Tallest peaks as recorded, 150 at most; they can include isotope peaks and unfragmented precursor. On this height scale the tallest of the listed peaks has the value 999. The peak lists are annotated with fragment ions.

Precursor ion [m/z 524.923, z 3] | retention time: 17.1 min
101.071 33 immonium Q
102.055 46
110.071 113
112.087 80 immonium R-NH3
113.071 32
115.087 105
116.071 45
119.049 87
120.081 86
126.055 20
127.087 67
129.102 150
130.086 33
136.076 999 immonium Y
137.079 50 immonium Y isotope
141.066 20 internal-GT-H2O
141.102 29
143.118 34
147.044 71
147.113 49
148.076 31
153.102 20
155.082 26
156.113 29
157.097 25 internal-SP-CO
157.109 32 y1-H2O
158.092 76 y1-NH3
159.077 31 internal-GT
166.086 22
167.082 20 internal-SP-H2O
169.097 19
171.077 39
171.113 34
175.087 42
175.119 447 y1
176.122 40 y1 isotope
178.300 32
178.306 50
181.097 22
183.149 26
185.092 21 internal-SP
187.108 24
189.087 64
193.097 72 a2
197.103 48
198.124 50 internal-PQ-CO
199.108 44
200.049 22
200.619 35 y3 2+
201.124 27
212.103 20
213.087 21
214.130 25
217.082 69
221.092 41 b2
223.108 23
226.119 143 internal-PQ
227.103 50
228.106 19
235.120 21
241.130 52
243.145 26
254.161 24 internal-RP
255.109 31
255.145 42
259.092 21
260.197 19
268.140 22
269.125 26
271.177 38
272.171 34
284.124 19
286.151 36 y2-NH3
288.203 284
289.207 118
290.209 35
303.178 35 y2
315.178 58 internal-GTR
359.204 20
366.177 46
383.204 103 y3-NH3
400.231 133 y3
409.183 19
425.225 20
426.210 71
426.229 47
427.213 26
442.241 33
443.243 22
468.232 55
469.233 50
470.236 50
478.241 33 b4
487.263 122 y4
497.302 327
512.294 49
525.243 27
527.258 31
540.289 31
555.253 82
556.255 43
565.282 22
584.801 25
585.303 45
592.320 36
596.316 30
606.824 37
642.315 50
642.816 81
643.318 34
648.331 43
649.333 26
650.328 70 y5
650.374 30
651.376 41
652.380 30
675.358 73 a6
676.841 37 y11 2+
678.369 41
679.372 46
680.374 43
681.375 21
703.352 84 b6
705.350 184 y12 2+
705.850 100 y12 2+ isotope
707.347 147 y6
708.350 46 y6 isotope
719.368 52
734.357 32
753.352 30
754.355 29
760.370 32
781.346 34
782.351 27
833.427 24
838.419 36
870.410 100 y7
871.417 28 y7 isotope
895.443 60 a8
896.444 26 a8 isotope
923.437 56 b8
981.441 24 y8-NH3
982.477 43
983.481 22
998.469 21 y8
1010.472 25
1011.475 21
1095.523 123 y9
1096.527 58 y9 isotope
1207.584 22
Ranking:
1. YGTRPQYGYSPQR, probability 0.99
Mods: none | Elemental formula: C70H101N21O21 | Calculated monoisotopic mass: 1571.7481 Da | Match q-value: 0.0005 | Protein: RRM domain-containing protein (O3P69_010246, A0AAW0TSG2) | Neutral mass: 1571.747 Da

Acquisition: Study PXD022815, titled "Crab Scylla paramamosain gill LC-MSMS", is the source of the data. Sample from Scylla paramamosain. The proteins underwent trypsin digestion. Measured on Orbitrap Fusion Lumos (HCD).